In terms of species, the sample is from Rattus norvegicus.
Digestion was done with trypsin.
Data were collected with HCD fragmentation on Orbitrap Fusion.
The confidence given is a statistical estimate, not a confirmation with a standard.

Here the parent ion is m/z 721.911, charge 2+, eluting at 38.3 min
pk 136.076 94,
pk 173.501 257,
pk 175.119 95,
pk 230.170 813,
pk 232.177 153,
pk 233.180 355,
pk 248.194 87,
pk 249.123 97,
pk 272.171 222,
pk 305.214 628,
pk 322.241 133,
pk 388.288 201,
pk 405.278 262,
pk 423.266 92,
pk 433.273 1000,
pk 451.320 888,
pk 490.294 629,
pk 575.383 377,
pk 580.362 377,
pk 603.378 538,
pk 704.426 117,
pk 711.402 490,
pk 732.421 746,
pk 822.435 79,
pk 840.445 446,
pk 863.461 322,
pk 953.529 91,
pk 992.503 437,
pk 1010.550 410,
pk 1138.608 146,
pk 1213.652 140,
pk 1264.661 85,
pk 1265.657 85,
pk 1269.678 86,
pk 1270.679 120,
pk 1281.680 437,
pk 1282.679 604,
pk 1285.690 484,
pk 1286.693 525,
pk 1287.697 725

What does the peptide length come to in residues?
7 residues long.

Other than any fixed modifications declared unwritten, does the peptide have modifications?
Yes, this peptide has a TMTpro tag on the N-terminus and a TMTpro tag on K7.

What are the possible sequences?
[+304.2071]-QGIEMEK[+304.2071]
ID confidence: 99%

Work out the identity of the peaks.
* 305.214 = intact tag
* 405.278 = a1
* 433.273 = b1
* 451.320 = y1
* 490.294 = b2
* 575.383 = a3
* 580.362 = y2
* 603.378 = b3
* 704.426 = a4
* 711.402 = y3
* 732.421 = b4
* 822.435 = y4-H2O
* 840.445 = y4
* 863.461 = b5
* 953.529 = y5
* 992.503 = b6
* 1010.550 = y6